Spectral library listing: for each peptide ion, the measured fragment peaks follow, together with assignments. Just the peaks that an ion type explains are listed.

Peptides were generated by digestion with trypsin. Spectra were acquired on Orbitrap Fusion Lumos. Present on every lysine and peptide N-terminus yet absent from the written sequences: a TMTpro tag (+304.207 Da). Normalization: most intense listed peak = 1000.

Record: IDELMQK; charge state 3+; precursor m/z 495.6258
{226.163, 32} (y1 2+)
{245.076, 29} (internal DE)
{260.105, 20} (internal MQ)
{281.679, 65} (y2-NH3 2+)
{290.192, 16} (y2 2+)
{305.214, 80} (tag ion)
{347.199, 11} (y3-NH3 2+)
{390.303, 42} (a1)
{418.298, 128} (b1)
{451.320, 489} (y1)
{533.325, 369} (b2)
{561.368, 49} (y2-H2O)
{562.351, 232} (y2-NH3)
{579.378, 322} (y2)
{634.373, 153} (a3)
{662.367, 1000} (b3)
{693.395, 18} (y3-NH3)
{710.419, 91} (y3)
{747.456, 139} (a4)
{757.439, 21} (b4-H2O)
{775.451, 484} (b4)
{906.494, 27} (b5)
Match probability: 0.99

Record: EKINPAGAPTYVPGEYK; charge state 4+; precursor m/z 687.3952
{136.076, 216} (imm(Y))
{212.103, 39} (internal NP)
{284.123, 129} (internal PGE)
{305.215, 109} (tag ion)
{344.160, 58} (internal PTY-H2O)
{362.171, 45} (internal PTY)
{449.253, 351} (y5 2+)
{451.320, 498} (y1)
{490.327, 63} (b3 2+)
{547.347, 524} (b4 2+)
{595.873, 40} (b5 2+)
{614.382, 246} (y2)
{631.393, 209} (b6 2+)
{659.903, 572} (b7 2+)
{695.420, 1000} (b8 2+)
{743.431, 51} (y3)
{785.468, 235} (b10-H2O 2+)
{794.470, 169} (b10 2+)
{800.444, 201} (y4)
{876.003, 78} (b11 2+)
{897.499, 496} (y5)
{1093.685, 86} (b4)
{1389.821, 49} (b8)
Match probability: 0.99

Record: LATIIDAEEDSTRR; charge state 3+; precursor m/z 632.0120
{175.119, 495} (y1)
{260.153, 529} (y4 2+)
{305.213, 128} (tag ion)
{317.666, 177} (y5 2+)
{382.188, 250} (y6 2+)
{390.301, 77} (a1)
{418.297, 219} (b1)
{482.227, 1000} (y8 2+)
{489.334, 205} (b2)
{502.272, 119} (y4-NH3)
{519.299, 357} (y4)
{562.389, 74} (a3)
{572.372, 279} (b3-H2O)
{590.384, 802} (b3)
{596.281, 92} (y10 2+)
{617.294, 101} (y5-NH3)
{626.008, 104} (p-H2O 3+)
{634.325, 113} (y5)
{685.457, 114} (b4-H2O)
{703.344, 107} (y12 2+)
{703.465, 552} (b4)
{738.867, 135} (y13 2+)
{746.340, 173} (y6-NH3)
{763.368, 84} (y6)
{945.439, 69} (y8-H2O)
{946.421, 141} (y8-NH3)
{963.449, 229} (y8)
{1061.444, 243} (y9-NH3)
{1078.467, 103} (y9)
{1174.534, 229} (y10-NH3)
{1191.546, 102} (y10)
{1287.623, 77} (y11-NH3)
{1459.703, 79} (y13-NH3)
Match probability: 0.99

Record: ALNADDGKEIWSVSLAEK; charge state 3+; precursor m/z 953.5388
{305.214, 243} (tag ion)
{348.256, 71} (a1)
{376.251, 485} (b1)
{451.319, 709} (y1)
{489.335, 285} (b2)
{580.361, 577} (y2)
{603.379, 271} (b3)
{651.397, 944} (y3)
{674.415, 156} (b4)
{697.398, 293} (b8 2+)
{761.919, 744} (b9 2+)
{764.484, 363} (y4)
{789.440, 377} (b5)
{818.461, 787} (b10 2+)
{833.498, 79} (y5-H2O)
{851.513, 1000} (y5)
{904.466, 748} (b6)
{911.500, 404} (b11 2+)
{978.074, 433} (y12 2+)
{1004.553, 251} (b13 2+)
{1037.614, 534} (y7)
{1039.559, 239} (b14-NH3 2+)
{1048.058, 186} (b14 2+)
{1095.608, 199} (b15-H2O 2+)
{1104.616, 137} (b15 2+)
{1140.126, 122} (b16 2+)
{1223.691, 442} (y8)
{1233.673, 70} (y17-NH3 2+)
{1242.182, 97} (y17 2+)
{1522.833, 79} (b9)
{1635.913, 56} (b10)
Match probability: 0.99